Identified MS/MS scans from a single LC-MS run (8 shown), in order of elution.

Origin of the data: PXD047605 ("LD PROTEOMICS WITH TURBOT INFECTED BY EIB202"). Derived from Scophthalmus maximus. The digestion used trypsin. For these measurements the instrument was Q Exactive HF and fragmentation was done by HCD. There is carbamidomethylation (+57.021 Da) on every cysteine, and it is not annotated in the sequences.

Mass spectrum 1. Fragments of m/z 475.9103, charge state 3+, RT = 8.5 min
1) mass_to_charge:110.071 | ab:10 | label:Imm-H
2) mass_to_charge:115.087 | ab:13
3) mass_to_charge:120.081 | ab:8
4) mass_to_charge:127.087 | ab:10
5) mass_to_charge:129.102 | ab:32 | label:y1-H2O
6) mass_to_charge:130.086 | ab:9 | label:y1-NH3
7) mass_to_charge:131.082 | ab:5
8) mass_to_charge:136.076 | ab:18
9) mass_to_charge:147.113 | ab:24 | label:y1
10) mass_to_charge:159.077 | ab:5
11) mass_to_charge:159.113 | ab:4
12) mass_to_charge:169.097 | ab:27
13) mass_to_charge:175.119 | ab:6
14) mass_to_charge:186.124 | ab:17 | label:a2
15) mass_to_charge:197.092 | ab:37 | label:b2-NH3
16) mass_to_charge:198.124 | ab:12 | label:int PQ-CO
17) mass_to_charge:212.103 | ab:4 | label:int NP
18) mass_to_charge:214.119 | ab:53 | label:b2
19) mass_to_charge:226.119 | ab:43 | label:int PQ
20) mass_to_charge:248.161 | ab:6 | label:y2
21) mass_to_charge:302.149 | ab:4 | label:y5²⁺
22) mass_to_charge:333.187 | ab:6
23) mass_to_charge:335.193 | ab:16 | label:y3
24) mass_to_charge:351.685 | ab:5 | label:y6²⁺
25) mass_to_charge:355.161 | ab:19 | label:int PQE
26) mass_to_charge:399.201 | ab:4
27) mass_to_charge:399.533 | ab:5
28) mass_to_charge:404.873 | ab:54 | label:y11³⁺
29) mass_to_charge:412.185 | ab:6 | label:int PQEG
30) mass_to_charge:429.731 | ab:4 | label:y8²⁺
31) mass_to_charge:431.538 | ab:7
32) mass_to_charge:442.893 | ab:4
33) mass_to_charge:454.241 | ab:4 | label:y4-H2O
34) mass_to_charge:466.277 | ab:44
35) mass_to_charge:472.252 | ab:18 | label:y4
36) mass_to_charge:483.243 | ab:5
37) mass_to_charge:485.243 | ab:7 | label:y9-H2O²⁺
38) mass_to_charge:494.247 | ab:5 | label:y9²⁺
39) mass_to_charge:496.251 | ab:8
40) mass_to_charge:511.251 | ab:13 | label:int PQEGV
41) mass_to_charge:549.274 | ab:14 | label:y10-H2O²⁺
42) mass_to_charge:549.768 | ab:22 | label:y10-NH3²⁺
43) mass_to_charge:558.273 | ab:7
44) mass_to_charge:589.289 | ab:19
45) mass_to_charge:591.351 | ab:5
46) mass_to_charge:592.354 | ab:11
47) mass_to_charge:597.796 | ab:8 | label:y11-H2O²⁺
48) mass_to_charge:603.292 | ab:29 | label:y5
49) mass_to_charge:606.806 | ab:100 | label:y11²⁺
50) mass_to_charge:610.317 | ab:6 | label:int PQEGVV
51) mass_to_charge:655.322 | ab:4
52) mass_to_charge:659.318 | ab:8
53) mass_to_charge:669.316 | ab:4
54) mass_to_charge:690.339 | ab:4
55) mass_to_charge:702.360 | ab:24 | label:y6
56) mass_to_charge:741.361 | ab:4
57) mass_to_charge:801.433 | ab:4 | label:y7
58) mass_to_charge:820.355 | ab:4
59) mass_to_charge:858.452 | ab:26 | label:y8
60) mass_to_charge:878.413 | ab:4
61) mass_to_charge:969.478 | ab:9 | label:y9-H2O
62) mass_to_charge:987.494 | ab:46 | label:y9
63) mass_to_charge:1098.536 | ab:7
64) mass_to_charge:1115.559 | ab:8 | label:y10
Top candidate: VNPQEGVVMHSTK
How sure: 99%
Theoretical neutral mass: 1424.7082 Da | Intensity explained: 73% | Bonds covered: 11 of 12

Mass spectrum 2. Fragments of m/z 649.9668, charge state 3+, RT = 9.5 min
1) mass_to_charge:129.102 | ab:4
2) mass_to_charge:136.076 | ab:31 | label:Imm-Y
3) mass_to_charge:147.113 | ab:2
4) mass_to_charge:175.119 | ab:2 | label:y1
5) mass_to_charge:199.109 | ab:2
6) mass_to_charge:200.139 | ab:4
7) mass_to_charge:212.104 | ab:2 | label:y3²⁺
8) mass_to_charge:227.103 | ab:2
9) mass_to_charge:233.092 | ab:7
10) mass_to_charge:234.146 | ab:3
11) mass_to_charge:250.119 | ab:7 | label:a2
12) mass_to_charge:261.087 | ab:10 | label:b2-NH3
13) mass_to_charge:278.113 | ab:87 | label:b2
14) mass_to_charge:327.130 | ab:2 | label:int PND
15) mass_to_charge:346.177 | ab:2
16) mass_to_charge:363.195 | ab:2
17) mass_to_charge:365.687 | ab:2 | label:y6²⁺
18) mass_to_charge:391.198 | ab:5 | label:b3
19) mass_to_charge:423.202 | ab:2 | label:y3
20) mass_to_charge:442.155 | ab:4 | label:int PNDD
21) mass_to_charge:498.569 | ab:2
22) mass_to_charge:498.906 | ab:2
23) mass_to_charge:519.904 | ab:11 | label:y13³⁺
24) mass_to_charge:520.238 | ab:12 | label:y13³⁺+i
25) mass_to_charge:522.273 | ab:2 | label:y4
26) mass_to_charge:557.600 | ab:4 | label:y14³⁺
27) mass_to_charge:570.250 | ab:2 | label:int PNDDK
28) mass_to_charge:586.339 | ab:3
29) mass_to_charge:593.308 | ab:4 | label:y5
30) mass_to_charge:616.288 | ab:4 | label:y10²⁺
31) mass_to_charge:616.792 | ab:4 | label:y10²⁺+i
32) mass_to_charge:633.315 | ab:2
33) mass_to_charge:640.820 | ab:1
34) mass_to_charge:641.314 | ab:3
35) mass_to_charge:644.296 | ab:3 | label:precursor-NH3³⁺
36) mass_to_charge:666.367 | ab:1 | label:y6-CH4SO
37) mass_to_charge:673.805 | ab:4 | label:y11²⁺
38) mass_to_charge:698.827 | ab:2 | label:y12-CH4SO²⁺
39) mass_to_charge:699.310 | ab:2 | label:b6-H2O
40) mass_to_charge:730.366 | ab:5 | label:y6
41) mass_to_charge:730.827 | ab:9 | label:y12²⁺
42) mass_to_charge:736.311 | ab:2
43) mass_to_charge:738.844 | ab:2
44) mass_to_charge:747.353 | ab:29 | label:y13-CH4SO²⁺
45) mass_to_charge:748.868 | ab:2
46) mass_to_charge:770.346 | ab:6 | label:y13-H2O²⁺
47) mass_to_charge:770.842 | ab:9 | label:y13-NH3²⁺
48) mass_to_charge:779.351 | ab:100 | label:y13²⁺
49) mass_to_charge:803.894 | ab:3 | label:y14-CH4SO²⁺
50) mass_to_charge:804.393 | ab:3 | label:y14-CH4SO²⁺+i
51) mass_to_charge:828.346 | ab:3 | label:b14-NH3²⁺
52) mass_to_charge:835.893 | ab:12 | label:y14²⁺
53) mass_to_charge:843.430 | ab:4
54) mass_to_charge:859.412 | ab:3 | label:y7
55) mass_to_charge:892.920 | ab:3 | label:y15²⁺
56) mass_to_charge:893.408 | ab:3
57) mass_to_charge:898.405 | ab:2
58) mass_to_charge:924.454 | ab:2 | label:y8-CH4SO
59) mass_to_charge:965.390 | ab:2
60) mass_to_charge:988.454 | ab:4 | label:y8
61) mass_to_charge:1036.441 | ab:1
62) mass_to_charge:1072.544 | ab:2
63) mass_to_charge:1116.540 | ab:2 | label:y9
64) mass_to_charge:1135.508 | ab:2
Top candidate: YNIPNDDKEEHAVM[Oxidation]TR
How sure: 99%
Theoretical neutral mass: 1946.8792 Da | Intensity explained: 87% | Bonds covered: 14 of 15

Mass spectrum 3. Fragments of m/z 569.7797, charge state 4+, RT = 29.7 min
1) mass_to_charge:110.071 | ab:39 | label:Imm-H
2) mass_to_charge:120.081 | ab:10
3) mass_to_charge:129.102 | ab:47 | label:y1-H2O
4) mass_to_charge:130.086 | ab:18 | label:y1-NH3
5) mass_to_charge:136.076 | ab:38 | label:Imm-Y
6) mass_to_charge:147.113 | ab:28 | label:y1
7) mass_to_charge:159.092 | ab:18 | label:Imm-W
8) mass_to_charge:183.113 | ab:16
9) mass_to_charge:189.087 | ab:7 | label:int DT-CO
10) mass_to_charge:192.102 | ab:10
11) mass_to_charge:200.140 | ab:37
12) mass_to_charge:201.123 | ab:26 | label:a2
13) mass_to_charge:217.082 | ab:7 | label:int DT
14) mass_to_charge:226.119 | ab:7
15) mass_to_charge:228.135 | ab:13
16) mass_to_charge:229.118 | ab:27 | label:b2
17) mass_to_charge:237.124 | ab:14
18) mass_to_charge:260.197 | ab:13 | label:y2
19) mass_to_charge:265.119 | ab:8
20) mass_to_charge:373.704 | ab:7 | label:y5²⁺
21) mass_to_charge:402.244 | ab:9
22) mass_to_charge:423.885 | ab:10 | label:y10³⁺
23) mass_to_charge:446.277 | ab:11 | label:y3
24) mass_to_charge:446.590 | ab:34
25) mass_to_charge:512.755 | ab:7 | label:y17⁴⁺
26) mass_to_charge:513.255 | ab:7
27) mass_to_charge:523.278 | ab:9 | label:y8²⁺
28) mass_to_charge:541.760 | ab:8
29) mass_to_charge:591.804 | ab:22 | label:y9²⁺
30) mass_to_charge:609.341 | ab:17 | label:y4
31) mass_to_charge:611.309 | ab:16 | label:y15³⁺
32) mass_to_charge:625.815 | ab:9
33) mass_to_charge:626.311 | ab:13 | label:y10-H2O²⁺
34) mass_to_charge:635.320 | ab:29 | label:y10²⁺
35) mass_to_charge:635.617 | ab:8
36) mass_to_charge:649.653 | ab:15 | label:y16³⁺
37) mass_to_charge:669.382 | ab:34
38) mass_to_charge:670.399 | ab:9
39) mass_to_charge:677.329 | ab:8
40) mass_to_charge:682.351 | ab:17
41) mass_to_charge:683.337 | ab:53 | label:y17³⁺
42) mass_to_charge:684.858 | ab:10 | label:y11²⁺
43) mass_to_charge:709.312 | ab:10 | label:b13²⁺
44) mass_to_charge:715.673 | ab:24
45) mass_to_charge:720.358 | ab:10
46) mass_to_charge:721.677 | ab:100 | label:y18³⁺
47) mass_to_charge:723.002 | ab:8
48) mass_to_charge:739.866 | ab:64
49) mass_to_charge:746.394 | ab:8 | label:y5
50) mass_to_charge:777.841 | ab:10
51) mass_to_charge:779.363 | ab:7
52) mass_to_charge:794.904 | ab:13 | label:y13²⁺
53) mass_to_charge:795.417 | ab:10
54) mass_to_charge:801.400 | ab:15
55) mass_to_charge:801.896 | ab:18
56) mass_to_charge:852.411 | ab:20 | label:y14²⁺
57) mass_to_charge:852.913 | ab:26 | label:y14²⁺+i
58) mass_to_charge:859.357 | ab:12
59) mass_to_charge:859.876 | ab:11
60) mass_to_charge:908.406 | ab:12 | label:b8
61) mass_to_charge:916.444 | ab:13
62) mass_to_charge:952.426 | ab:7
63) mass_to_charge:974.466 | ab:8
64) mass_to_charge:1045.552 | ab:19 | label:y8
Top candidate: IDTDKDGYVSHGELHYWIK
How sure: 99%
Theoretical neutral mass: 2275.0909 Da | Intensity explained: 59% | Bonds covered: 16 of 18

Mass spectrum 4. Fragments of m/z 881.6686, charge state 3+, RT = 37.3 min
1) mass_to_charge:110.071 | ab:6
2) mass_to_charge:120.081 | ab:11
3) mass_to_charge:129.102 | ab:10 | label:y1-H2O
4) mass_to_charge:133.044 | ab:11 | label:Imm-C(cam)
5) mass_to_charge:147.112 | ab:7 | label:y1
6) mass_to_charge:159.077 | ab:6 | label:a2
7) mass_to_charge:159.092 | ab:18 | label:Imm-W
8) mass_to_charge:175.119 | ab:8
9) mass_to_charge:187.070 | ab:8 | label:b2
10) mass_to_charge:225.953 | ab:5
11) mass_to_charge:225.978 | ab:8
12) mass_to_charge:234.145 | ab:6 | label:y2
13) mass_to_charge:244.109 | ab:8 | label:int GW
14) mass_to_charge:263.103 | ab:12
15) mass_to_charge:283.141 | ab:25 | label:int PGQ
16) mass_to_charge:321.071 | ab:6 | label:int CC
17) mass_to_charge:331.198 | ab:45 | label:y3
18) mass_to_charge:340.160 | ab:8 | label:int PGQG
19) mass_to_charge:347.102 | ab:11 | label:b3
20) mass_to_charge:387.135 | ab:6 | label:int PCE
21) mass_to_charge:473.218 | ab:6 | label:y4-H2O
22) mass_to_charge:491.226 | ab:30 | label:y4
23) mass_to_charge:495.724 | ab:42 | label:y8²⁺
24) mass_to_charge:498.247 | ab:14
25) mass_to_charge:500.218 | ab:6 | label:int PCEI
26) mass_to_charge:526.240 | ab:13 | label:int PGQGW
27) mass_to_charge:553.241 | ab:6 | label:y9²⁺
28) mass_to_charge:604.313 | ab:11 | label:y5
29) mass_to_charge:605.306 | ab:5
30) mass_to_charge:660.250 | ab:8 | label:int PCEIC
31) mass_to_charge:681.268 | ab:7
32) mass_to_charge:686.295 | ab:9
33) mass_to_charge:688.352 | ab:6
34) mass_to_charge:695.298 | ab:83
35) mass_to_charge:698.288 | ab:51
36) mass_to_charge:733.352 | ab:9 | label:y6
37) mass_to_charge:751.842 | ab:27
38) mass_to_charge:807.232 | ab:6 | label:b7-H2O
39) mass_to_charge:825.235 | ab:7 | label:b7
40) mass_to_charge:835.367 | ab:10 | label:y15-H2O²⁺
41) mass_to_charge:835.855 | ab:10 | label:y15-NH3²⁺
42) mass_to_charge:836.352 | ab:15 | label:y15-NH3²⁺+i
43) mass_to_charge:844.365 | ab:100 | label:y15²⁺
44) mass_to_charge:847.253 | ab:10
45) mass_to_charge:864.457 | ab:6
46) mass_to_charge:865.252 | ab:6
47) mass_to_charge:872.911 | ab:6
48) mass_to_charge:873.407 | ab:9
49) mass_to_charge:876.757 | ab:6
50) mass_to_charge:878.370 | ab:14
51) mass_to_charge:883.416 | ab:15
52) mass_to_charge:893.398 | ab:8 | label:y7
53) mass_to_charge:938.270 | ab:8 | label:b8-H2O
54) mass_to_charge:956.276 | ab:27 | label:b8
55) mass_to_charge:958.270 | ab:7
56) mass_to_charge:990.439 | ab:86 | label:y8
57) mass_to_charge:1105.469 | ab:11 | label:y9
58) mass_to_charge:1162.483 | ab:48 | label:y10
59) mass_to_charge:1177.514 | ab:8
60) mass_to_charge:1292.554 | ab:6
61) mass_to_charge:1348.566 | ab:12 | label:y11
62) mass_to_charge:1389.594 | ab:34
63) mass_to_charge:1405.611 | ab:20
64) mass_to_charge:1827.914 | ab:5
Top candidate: GECCCTGMPGQGWGDPCEICPSK
How sure: 99%
Theoretical neutral mass: 2641.9787 Da | Intensity explained: 62% | Bonds covered: 15 of 22

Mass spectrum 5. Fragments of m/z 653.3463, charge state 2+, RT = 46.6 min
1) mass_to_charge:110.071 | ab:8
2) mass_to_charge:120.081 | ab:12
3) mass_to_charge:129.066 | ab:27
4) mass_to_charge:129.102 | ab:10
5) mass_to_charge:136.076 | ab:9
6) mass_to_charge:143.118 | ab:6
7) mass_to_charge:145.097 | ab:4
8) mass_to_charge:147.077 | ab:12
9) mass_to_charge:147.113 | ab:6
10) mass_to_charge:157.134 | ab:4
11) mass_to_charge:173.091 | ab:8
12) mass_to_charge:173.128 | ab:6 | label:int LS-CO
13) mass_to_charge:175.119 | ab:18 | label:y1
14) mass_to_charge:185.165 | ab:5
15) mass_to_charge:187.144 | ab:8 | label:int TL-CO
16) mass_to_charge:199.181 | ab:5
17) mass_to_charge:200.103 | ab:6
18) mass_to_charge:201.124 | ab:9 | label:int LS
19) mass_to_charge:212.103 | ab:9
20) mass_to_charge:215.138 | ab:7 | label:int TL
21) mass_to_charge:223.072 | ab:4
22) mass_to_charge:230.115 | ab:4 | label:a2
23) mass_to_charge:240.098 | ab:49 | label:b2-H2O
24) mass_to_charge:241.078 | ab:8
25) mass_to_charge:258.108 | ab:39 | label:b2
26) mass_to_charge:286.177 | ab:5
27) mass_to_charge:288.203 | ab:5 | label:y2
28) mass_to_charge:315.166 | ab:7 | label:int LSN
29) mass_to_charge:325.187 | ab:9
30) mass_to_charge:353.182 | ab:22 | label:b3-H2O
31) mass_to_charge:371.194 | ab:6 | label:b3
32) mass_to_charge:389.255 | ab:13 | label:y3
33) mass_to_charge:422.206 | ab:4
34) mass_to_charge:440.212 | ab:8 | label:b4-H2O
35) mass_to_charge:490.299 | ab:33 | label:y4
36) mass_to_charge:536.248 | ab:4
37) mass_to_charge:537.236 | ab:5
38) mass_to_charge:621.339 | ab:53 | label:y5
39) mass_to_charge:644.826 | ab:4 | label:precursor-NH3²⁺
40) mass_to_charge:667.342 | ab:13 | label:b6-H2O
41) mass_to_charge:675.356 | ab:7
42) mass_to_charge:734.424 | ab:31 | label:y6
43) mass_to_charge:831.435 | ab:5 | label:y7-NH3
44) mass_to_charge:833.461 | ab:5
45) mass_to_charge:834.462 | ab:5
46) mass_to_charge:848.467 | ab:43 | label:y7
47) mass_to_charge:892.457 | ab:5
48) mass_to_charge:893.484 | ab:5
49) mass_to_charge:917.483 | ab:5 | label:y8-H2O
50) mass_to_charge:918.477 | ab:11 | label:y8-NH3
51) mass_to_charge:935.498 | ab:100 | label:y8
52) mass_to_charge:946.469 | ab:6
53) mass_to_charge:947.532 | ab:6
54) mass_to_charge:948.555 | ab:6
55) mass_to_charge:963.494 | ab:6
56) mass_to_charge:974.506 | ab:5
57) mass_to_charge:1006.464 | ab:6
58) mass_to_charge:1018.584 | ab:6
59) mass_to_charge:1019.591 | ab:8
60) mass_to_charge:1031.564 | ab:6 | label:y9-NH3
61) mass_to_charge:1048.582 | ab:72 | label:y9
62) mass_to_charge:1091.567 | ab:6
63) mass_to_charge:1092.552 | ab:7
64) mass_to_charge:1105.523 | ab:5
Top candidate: EQLSNLMTTLR
How sure: 99%
Theoretical neutral mass: 1304.6758 Da | Intensity explained: 69% | Bonds covered: 9 of 10

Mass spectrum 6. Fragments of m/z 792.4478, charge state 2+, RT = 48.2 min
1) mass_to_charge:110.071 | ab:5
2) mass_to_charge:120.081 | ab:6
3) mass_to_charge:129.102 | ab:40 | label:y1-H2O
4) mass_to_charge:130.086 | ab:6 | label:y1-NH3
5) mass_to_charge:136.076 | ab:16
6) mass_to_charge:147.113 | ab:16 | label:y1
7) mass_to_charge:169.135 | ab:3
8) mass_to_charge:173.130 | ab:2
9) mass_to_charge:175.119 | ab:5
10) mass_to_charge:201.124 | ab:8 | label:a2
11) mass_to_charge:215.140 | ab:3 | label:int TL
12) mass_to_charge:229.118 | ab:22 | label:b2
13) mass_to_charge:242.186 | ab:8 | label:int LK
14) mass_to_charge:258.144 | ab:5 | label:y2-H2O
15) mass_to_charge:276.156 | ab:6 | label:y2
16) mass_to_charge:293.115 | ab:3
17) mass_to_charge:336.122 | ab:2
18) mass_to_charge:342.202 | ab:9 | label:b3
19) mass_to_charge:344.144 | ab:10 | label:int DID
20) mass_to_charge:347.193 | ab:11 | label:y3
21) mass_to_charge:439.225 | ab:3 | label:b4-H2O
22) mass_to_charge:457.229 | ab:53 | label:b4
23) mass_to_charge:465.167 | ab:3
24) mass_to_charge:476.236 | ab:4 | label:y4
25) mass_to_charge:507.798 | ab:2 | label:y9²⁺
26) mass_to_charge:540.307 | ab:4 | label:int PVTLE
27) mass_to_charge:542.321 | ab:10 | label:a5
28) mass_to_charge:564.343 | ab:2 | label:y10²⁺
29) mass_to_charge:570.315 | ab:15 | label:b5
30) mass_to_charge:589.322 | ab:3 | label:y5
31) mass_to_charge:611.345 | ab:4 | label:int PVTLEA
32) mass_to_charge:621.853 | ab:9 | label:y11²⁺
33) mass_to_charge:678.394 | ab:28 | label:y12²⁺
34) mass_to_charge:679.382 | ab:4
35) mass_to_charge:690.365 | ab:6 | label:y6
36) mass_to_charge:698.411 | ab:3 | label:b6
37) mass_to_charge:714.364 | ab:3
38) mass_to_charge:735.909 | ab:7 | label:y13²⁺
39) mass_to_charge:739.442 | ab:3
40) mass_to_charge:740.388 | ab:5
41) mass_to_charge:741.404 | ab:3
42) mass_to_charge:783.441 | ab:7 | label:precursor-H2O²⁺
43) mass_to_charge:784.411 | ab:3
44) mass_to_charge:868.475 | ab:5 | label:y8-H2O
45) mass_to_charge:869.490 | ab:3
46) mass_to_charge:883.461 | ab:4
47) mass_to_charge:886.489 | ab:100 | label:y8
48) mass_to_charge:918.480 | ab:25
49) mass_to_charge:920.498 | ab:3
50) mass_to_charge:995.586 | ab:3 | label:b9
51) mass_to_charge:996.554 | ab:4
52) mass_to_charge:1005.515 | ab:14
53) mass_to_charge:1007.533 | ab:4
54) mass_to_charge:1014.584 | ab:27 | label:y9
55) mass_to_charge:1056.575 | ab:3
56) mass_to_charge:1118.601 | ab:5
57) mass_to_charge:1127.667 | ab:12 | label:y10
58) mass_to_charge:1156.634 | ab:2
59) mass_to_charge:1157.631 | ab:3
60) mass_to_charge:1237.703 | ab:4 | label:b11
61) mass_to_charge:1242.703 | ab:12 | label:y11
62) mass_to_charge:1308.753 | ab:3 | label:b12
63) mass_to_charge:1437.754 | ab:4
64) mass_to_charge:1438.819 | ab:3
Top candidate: LDIDLKPVTLEAEK
How sure: 99%
Theoretical neutral mass: 1582.8818 Da | Intensity explained: 77% | Bonds covered: 12 of 13 | From protein: Endoplasmic reticulum-Golgi intermediate compartment protein (ergic3, A0A8D3BM71)

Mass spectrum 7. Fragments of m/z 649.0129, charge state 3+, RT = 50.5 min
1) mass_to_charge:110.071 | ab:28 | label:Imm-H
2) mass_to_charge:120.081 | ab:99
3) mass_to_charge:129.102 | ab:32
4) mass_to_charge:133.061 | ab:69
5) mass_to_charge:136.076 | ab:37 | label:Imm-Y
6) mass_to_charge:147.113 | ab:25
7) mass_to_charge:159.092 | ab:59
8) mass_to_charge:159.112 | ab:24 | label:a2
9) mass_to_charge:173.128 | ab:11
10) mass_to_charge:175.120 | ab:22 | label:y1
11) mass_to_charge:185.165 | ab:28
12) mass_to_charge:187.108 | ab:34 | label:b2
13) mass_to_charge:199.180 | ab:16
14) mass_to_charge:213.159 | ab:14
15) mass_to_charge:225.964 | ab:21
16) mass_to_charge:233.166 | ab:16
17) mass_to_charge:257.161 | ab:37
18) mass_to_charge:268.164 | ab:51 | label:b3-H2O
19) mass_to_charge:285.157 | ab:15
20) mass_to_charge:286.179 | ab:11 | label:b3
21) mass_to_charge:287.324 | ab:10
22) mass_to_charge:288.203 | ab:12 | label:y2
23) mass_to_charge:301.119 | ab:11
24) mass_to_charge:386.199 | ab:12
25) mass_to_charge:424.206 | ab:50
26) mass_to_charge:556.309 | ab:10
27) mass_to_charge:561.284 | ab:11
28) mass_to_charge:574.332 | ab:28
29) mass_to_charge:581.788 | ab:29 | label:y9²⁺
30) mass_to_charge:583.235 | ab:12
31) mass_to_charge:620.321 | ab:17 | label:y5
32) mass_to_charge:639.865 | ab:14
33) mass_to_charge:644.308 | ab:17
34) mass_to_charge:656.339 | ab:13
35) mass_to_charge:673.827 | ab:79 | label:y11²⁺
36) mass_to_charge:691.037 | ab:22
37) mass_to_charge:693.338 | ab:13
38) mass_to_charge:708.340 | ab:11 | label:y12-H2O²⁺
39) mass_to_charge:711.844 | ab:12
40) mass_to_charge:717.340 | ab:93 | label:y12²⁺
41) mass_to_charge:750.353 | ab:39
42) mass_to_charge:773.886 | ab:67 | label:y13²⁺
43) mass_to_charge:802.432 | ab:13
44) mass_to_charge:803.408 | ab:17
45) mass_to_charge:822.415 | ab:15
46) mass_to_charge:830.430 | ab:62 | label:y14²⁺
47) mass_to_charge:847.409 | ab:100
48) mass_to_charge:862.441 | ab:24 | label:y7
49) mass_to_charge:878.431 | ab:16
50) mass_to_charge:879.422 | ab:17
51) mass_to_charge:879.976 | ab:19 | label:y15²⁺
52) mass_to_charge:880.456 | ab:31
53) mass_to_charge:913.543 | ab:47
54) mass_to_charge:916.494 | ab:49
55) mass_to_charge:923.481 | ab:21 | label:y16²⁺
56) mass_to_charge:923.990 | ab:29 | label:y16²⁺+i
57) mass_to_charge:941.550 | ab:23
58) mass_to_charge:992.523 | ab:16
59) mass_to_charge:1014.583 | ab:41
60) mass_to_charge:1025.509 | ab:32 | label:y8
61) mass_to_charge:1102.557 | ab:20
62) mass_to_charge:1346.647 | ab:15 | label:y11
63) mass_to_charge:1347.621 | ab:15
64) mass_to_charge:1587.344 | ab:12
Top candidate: VSVILSPSHYEICATLR
How sure: 99%
Theoretical neutral mass: 1944.0139 Da | Intensity explained: 39% | Bonds covered: 12 of 16

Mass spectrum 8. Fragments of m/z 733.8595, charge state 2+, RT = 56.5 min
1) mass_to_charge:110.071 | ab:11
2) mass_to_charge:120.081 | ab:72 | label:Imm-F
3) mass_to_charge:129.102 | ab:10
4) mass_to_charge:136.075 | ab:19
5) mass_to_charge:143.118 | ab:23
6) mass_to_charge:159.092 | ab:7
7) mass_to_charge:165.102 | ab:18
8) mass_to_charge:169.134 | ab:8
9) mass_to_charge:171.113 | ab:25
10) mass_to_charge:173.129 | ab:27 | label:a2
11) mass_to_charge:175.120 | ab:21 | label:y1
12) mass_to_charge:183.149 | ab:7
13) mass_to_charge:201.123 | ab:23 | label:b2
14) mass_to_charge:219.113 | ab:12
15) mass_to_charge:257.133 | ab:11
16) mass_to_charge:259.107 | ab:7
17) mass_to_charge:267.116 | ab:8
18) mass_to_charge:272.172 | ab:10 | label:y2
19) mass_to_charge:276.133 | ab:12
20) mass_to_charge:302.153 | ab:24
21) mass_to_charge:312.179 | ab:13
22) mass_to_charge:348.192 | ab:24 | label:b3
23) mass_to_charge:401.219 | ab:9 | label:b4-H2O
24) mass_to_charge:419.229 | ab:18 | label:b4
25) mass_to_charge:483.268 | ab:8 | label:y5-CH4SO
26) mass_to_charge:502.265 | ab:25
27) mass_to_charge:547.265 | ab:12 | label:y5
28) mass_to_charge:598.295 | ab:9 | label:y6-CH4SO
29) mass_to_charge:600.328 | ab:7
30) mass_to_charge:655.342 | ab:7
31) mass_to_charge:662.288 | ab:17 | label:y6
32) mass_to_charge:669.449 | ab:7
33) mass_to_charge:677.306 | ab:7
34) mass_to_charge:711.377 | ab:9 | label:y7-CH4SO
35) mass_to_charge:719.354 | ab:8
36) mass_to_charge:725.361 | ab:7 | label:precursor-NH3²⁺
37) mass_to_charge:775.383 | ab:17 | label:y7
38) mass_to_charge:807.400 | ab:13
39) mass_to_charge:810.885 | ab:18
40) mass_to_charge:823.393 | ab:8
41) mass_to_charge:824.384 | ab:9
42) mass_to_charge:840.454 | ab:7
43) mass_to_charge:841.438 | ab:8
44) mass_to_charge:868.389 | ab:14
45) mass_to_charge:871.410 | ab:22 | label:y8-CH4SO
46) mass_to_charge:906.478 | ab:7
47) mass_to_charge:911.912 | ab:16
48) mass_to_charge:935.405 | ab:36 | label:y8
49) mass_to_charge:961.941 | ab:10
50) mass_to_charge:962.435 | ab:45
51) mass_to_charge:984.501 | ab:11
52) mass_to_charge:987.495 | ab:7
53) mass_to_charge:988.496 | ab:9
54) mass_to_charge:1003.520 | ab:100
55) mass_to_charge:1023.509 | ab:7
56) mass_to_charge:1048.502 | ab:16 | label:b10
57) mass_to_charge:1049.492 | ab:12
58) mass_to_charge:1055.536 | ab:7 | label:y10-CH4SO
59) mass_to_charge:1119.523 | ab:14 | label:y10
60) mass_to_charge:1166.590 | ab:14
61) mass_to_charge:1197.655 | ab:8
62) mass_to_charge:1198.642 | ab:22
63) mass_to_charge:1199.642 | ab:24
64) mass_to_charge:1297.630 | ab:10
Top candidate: SIFALCLDGAM[Oxidation]PR
How sure: 99%
Theoretical neutral mass: 1465.7058 Da | Intensity explained: 37% | Bonds covered: 10 of 12